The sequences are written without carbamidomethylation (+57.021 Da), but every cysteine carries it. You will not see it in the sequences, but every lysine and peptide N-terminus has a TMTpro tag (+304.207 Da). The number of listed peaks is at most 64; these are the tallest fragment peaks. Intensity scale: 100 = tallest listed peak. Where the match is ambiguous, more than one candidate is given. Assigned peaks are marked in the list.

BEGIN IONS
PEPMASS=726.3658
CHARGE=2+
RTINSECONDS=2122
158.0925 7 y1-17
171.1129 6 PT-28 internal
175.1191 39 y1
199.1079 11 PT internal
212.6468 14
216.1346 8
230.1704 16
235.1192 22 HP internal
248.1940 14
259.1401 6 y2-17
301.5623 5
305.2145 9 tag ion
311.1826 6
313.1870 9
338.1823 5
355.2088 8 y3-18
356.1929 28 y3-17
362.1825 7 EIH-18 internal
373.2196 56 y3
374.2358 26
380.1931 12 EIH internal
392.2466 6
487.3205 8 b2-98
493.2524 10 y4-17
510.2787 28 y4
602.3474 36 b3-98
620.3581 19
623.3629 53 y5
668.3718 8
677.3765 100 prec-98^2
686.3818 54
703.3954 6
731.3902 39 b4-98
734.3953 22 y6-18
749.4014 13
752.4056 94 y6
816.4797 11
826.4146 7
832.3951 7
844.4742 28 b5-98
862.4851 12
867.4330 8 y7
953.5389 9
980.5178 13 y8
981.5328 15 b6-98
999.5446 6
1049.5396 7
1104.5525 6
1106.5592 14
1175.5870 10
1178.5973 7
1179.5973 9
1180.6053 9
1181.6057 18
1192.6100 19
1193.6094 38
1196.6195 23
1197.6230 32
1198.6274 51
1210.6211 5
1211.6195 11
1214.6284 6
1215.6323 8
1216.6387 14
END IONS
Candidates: {"S(+79.97)LDEIHPTR": "99%"}
Mods: phosphorylation on S1; Chemical formula: C53[13C]7H100N15[15N]2O22P; Precursor error: +2.0 ppm; Bond coverage: 7 of 8; Source protein: Regulating synaptic membrane exocytosis protein 1 (Rims1, Q99NE5); Protein positions: 812-820; Residues whose order the peaks leave open: P7-T8

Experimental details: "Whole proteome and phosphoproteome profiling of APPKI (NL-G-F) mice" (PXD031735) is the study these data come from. Organism of origin: Mus musculus. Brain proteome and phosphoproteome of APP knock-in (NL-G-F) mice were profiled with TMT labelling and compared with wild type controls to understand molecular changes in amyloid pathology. The proteins underwent trypsin digestion. Fragmentation was carried out by HCD, with Q Exactive HF as the instrument.